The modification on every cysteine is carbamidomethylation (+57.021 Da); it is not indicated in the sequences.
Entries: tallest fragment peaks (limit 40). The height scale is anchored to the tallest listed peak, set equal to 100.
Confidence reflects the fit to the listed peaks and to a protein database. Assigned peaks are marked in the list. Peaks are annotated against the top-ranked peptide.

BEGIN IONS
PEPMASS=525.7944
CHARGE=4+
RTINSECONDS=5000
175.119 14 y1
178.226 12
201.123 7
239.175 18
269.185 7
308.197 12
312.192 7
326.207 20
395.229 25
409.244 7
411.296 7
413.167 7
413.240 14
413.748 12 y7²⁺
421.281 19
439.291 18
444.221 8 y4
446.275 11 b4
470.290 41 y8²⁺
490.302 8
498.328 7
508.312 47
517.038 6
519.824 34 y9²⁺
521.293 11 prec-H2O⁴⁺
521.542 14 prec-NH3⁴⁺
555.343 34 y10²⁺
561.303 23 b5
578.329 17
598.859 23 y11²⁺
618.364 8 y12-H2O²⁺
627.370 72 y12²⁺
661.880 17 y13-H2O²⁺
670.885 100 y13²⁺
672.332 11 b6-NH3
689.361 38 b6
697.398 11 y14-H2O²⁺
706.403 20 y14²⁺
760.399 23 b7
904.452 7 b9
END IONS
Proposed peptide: KGFLDQASGSAVLLLRPGDR - confident, 99%
Modifications: none
Calculated mass: 2099.1487 Da
Source protein: Collagen alpha-1(VIII) chain (COL8A1, P27658)
Protein positions: 694-713
Organism: Homo sapiens
Residues the ladder does not order: K1-L4, L14-R16, P17-D19

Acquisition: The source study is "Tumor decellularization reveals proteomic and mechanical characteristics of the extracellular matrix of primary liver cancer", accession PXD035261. The sample was obtained from Homo sapiens. The protein sample was treated with trypsin for digestion. Mass spectrometer Orbitrap Fusion Lumos, fragmentation HCD.